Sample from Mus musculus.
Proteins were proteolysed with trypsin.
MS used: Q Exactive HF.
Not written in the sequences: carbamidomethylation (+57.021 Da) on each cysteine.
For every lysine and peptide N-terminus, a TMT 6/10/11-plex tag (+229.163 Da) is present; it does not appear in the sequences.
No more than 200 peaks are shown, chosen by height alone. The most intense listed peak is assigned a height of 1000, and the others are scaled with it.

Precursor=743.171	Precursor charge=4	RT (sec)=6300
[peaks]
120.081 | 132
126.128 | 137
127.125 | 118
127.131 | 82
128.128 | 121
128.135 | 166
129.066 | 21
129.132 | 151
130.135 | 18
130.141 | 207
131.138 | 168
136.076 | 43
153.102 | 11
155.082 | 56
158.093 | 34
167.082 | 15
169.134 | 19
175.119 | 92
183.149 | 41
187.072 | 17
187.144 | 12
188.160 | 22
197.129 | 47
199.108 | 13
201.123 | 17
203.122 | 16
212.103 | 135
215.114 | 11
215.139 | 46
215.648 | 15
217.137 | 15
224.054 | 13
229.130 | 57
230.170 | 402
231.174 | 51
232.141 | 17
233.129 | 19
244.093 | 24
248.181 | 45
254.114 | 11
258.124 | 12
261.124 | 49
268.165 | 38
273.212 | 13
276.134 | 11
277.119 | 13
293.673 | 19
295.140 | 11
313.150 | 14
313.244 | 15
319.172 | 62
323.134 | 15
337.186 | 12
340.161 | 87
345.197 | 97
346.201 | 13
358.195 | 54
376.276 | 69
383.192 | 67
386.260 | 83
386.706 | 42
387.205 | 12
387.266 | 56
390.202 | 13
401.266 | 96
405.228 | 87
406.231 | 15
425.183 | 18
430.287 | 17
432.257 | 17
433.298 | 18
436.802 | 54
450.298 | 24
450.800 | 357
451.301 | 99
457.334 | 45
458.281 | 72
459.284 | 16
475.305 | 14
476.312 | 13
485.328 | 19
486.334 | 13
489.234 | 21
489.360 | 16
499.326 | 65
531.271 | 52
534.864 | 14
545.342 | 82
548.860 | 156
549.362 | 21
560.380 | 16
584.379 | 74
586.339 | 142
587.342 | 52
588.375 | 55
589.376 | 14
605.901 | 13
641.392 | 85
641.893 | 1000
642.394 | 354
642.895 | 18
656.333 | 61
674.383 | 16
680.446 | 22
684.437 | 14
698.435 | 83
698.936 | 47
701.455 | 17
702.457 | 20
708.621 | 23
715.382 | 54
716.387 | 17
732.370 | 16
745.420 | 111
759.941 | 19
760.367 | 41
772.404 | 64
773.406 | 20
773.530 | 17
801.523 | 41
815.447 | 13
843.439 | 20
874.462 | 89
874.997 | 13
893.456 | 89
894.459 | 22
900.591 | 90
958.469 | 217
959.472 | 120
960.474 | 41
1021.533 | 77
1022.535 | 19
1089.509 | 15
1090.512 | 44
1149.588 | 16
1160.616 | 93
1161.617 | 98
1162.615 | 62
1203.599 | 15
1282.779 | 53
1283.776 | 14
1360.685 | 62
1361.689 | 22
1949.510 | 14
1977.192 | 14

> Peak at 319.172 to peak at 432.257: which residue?
The spacing comes out at 113.085. That corresponds to leucine or isoleucine (L/I), residue mass 113.084.

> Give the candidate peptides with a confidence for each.
DKVVPVADIITPNQFEAELLSGR (confident, 99%)

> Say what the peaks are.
{"175.119": "y1", "232.141": "y2", "319.172": "y3", "432.257": "y4", "545.342": "y5", "674.383": "y6", "745.420": "y7", "874.462": "y8", "1021.533": "y9", "1149.588": "y10", "1360.685": "y12", "345.197": "b1", "702.457": "b2", "801.523": "b3", "401.266": "b3^2", "900.591": "b4", "450.800": "b4^2", "499.326": "b5^2", "548.860": "b6^2", "584.379": "b7^2", "1282.779": "b8", "641.893": "b8^2", "698.435": "b9^2", "158.093": "y1-NH3", "215.114": "y2-NH3", "893.456": "y16-NH3^2", "773.530": "a3", "169.134": "internal VP-CO", "187.072": "internal AD", "187.144": "internal IT-CO", "197.129": "internal VP", "199.108": "internal TP", "201.123": "internal LS", "212.103": "internal PN", "215.139": "internal IT", "268.165": "internal PVA", "276.134": "internal QF", "277.119": "internal FE", "295.140": "internal TPN-H2O", "313.150": "internal TPN", "340.161": "internal PNQ", "383.192": "internal PVAD", "457.334": "internal KV", "120.081": "immonium F", "230.170": "cleaved tag", "126.128": "reporter", "127.125": "reporter", "127.131": "reporter", "128.128": "reporter", "128.135": "reporter", "129.132": "reporter", "130.135": "reporter", "130.141": "reporter", "131.138": "reporter", "231.174": "cleaved tag+i", "346.201": "b1+i", "451.301": "b4^2+i", "549.362": "b6^2+i", "642.394": "b8^2+i", "642.895": "b8^2+2i", "698.936": "b9^2+i", "1022.535": "y9+i", "1283.776": "b8+i", "1361.689": "y12+i"}

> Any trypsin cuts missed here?
1, on the C-terminal side of K2.

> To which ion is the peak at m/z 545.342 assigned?
That peak, m/z 545.342, is y5: the last 5 residues (LLSGR), charge 1+.

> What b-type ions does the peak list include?
b1, b2, b3, b4, b5, b6, b7, b8 and b9.

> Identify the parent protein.
Pyridoxal kinase (Pdxk, Q8K183), residues 138 to 160.